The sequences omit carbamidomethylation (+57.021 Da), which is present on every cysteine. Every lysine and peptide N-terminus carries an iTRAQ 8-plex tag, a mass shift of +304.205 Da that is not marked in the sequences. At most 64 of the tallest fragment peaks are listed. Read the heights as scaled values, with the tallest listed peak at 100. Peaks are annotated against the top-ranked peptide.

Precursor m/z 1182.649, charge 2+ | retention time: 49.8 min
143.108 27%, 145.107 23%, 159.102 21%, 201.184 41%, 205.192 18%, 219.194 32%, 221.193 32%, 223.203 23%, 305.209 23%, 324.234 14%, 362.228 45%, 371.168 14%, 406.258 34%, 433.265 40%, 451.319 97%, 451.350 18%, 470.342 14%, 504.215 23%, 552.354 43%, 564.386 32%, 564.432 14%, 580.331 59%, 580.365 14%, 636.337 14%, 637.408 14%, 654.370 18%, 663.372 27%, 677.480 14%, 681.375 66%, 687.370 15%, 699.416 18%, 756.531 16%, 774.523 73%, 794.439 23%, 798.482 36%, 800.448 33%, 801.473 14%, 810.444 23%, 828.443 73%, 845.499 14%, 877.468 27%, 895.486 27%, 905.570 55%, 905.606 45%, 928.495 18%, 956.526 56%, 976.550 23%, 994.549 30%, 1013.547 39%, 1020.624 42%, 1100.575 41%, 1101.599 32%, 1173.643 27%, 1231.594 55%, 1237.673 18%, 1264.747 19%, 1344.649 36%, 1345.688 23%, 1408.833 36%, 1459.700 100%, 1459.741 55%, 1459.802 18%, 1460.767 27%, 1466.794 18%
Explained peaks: 451.319 [y1 +K]; 564.386 [y2 +L]; 677.480 [y3 +L]; 774.523 [y4 +P]; 905.570 [y5 +M]; 1020.624 [y6 +D]; 1264.747 [y8 +MI]; 362.228 [b1 +G]; 433.265 [b2 +A]; 580.331 [b3 +F]; 681.375 [b4 +T]; 828.443 [b5 +F]; 956.526 [b6 +Q]; 1013.547 [b7 +G]; 1100.575 [b8 +S]; 1231.594 [b9 +M]; 1459.700 [b11 +ID]; 663.372 [b4-H2O]; 810.444 [b5-H2O]; 552.354 [a3]; 800.448 [a5]; 1173.643 [precursor-H2O++]; 305.209 [tag ion]
Candidates:
  GAFTFQGSMIDMPLLK (confidence 99%)
Modified residues: only the fixed ones
Chemical formula: C94[13C]14H174N24[15N]2O28S2
Backbone bonds with an ion: 15 of 15
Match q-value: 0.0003
Protein: Citramalyl-CoA lyase (CLYBL, A0ABI7WN51)
Position in protein: 401-416
Species: Felis catus
Residues whose order the peaks leave open: none

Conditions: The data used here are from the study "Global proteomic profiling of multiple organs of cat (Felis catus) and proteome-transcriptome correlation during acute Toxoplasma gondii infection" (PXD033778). Source species: Felis catus. Conditions of this sample: time: 7 days post-infection. For digestion, trypsin was used. MS instrument: TripleTOF 5600.